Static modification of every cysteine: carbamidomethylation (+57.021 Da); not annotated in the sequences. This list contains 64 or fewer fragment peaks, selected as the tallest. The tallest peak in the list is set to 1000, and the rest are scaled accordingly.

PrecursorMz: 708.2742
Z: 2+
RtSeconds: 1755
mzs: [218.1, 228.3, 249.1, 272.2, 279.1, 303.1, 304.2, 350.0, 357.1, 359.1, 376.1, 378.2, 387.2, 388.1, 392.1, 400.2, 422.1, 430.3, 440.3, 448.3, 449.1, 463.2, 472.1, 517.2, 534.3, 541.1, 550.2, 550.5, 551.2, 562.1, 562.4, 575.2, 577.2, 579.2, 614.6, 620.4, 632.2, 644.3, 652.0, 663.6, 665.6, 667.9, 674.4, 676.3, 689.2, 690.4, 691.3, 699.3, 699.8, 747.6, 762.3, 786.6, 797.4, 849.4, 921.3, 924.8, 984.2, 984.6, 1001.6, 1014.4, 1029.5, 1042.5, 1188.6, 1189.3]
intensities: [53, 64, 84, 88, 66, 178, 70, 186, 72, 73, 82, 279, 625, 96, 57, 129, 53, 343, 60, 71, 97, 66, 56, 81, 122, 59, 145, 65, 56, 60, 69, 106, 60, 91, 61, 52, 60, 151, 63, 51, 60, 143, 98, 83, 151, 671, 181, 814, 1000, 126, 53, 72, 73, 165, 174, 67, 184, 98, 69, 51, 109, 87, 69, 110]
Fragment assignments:
387.2  y3
550.2  y4
984.2  y8
1188.6  y10
644.3  y11++
228.3  b2
1029.5  b9
272.2  y2-H2O
575.2  b5-NH3
632.2  b6-NH3
689.2  b7-NH3
849.4  b8-NH3
699.8  parent-H2O++
388.1  y3 iso1
Possible sequences:
* QVGM(+15.99)CGGCYPDR | 0.90
PTMs: oxidation on M4 | Monoisotopic mass: 1414.5428 Da | Error: -6.3 ppm | Intensity explained: 33% | Bond coverage: 5 of 11 | From protein: magnesium chelatase (AB1Y20_016567, A0AB34ICV3) | Protein positions: 696-707 | Organism: Prymnesium parvum | Order not fixed by the main ion series: G3-M4, C5-C8, P10-R12

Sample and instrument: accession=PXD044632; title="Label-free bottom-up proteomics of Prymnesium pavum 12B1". The sample was sourced from Prymnesium parvum. Sample details: strain: 12B1; material: lyophilized cell pellet; extract: tryptic peptides (urea/SDS lysate). The protease used was trypsin. Instrument: Orbitrap Fusion, CID. Fragment masses are of low resolution, good to about 0.5 m/z.